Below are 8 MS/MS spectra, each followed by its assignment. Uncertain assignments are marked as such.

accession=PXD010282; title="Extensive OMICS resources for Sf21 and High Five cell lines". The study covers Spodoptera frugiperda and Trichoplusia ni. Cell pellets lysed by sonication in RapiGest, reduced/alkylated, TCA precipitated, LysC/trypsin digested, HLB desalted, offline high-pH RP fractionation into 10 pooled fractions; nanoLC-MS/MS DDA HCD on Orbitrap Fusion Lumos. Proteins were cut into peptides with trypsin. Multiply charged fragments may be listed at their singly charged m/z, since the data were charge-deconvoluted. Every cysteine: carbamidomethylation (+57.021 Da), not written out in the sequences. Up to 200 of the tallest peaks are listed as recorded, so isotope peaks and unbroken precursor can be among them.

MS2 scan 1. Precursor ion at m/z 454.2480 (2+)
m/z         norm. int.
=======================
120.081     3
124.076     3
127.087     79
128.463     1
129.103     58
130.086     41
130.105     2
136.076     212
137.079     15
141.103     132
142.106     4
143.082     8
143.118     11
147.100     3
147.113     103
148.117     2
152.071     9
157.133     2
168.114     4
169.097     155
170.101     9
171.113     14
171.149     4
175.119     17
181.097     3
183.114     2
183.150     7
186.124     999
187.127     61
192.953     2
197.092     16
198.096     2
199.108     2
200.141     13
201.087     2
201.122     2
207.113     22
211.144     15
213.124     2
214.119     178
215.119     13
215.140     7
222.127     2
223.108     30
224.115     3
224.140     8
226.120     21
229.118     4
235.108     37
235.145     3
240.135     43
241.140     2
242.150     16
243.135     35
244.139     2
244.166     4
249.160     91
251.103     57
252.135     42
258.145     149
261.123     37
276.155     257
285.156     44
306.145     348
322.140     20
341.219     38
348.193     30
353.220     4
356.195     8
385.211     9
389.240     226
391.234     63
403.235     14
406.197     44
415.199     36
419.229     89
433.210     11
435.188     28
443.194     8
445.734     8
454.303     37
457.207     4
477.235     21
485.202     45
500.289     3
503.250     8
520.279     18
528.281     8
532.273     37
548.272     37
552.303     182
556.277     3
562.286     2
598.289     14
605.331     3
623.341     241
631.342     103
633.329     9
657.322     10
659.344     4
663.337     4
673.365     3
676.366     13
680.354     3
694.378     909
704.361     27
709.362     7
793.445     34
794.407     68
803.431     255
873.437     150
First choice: NVAAYIEK [high]
PTMs: none; Protein: alanine transaminase (LOC113498369, A0A7E5W0R8); Precursor neutral mass: 906.481 Da
Peak annotations:
186.124 a(2)
694.378 y(6)
306.145 int AAY
276.155 y(2)
623.341 y(5)
389.240 y(3)
136.076 imm Y
552.303 y(4)
214.119 b(2)
258.145 y(2)-H2O
147.113 y(1)
419.229 int AAYI
187.127 a(2) 13C
129.103 y(1)-H2O
285.156 b(3)
406.197 int YIE
130.086 y(1)-NH3
235.108 int AY
243.135 int IE
793.445 y(7)
348.193 int AYI
207.113 int AY-CO
477.235 int AYIE
197.092 b(2)-NH3
242.150 int VAA
137.079 imm Y 13C
171.113 int VA
676.366 y(6)-H2O
143.118 int VA-CO
356.195 b(4)
445.734 prec-NH3^2
143.082 int AA
215.140 int IE-CO
605.331 y(5)-H2O
130.105 y(1)-H2O 13C
198.096 b(2)-NH3 13C
148.117 y(1) 13C
244.139 int IE 13C

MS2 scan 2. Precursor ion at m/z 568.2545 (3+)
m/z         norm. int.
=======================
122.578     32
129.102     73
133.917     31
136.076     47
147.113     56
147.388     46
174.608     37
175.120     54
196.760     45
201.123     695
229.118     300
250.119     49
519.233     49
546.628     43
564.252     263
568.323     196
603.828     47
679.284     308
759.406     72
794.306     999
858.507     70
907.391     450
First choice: no peptide assigned
Precursor neutral mass: 1701.742 Da

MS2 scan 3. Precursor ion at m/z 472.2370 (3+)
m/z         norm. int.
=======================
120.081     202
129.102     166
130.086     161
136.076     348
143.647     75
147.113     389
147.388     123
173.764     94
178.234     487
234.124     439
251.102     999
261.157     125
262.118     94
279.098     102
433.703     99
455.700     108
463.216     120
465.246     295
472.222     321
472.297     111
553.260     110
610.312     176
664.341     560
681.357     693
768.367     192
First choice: unassigned
Precursor neutral mass: 1413.689 Da

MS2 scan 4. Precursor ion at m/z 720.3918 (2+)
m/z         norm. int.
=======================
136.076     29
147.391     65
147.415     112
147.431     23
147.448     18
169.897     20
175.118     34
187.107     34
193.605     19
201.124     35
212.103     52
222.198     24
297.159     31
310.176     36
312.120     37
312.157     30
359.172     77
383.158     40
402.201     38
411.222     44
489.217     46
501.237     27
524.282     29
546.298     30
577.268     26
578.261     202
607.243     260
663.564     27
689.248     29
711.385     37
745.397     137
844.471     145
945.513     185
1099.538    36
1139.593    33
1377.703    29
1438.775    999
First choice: unknown
Precursor neutral mass: 1438.769 Da

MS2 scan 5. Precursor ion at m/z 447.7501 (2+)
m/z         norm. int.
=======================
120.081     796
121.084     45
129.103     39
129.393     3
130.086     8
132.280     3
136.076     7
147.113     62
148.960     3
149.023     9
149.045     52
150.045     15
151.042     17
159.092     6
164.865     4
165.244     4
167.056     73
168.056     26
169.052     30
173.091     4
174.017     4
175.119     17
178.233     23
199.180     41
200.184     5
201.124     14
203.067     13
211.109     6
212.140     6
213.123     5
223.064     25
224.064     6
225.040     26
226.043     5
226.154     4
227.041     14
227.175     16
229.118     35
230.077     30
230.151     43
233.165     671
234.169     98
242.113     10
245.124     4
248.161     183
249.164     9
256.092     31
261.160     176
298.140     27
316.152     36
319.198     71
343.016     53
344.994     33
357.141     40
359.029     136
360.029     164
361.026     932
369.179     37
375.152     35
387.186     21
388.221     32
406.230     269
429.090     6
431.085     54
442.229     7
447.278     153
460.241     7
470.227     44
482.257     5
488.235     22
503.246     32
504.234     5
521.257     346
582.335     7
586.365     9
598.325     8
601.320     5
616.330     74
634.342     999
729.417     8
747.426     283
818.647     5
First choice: FLIDSATK [high]
PTMs: none; Precursor neutral mass: 893.486 Da
Peak annotations:
634.342 y(6)
120.081 imm F
233.165 a(2)
521.257 y(5)
747.426 y(7)
406.230 y(4)
248.161 y(2)
261.160 b(2)
234.169 a(2) 13C
616.330 y(6)-H2O
319.198 y(3)
147.113 y(1)
121.084 imm F 13C
230.151 y(2)-H2O
199.180 int LI-CO
129.103 y(1)-H2O
316.152 int IDS
229.118 int ID
375.152 int DSAT
503.246 y(5)-H2O
388.221 y(4)-H2O
298.140 int IDS-H2O
387.186 int IDSA
227.175 int LI
201.124 int ID-CO
203.067 int DS
249.164 y(2) 13C
130.086 y(1)-NH3
729.417 y(7)-H2O
504.234 y(5)-NH3
200.184 int LI-CO 13C
173.091 int AT

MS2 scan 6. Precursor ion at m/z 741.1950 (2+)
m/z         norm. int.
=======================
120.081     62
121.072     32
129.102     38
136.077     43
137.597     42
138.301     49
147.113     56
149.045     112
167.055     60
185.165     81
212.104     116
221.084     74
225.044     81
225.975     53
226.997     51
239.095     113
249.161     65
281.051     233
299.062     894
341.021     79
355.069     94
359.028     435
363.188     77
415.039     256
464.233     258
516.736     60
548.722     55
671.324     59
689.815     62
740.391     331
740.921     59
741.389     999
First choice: none found
Precursor neutral mass: 1480.375 Da

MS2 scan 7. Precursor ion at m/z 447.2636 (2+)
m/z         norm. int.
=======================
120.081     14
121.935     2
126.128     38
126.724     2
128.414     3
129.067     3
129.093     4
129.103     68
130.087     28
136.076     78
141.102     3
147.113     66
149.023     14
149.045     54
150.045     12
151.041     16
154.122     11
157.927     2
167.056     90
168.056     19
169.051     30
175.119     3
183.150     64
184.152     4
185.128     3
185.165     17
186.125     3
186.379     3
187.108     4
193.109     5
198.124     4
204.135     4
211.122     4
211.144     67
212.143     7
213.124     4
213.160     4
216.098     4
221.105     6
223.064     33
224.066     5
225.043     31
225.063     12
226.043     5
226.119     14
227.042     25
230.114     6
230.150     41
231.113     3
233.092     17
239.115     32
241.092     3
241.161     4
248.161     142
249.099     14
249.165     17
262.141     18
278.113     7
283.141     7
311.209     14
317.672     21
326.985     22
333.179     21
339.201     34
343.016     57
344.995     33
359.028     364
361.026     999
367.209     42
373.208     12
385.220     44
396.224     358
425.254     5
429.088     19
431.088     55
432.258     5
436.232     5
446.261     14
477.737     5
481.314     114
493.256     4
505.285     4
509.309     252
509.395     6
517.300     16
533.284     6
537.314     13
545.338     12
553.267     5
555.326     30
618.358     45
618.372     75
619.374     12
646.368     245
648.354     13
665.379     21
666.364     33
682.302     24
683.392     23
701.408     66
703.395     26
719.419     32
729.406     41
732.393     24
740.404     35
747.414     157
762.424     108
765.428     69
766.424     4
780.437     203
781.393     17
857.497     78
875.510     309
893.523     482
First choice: none found
Precursor neutral mass: 892.513 Da

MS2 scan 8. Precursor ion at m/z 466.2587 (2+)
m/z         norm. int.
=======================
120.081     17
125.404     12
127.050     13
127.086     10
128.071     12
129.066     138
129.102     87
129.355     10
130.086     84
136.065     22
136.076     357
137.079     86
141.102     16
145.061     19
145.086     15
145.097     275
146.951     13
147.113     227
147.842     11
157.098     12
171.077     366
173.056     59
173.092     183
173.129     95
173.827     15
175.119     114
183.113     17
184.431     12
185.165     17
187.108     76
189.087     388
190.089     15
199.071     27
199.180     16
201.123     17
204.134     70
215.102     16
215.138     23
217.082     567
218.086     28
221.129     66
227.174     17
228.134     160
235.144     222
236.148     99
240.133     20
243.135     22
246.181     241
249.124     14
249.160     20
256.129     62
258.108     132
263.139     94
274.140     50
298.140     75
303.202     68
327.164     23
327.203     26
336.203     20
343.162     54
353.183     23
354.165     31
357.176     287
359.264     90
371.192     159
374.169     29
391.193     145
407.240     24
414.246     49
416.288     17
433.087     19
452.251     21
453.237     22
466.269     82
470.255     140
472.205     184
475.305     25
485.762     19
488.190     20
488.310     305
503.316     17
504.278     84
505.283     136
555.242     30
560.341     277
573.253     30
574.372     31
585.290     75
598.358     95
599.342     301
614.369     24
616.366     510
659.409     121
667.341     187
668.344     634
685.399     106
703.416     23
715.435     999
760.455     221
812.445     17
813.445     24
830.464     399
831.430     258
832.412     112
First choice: TDVQEIVK [high]
PTMs: none; Precursor neutral mass: 930.503 Da
Peak annotations:
715.435 y(6)
217.082 b(2)
616.366 y(5)
830.464 y(7)
189.087 a(2)
488.310 y(4)
599.342 y(5)-NH3
357.176 int VQE
246.181 y(2)
147.113 y(1)
472.205 int DVQE
371.192 int QEI
598.358 y(5)-H2O
359.264 y(3)
129.102 y(1)-H2O
130.086 y(1)-NH3
298.140 b(3)-H2O
343.162 int DVQ
573.253 b(5)
555.242 b(5)-H2O
218.086 b(2) 13C
199.071 b(2)-H2O
353.183 int QEI-H2O
812.445 y(7)-H2O
190.089 a(2) 13C